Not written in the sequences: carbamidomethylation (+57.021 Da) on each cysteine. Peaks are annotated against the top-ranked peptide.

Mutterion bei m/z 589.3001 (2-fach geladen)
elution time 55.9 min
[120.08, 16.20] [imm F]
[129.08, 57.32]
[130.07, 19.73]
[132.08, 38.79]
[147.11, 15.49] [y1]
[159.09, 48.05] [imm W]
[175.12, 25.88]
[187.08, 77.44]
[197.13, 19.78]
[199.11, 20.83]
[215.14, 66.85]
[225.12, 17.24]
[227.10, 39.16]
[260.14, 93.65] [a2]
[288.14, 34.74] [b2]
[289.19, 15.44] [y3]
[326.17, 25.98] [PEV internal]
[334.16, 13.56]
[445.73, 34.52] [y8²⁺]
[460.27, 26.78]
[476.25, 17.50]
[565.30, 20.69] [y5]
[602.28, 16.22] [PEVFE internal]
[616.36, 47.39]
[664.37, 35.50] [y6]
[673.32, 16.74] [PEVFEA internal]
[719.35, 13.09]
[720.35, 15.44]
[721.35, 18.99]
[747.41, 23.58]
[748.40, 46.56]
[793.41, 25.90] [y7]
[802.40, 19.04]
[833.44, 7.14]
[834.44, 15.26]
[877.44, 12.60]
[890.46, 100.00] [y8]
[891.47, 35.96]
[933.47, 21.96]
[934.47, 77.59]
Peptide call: TWPEVFEAAK - confident, 99%
PTMs: none
Calculated monoisotopic mass: 1176.5815 Da
Share of listed intensity explained: 39%
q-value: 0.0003
Measured neutral mass: 1176.586 Da

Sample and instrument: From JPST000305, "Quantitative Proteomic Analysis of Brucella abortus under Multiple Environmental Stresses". The specimen is from Brucella abortus. Experimental condition: strain: 104-M; material: cells. Protein digestion was performed with trypsin. Instrument: Q Exactive.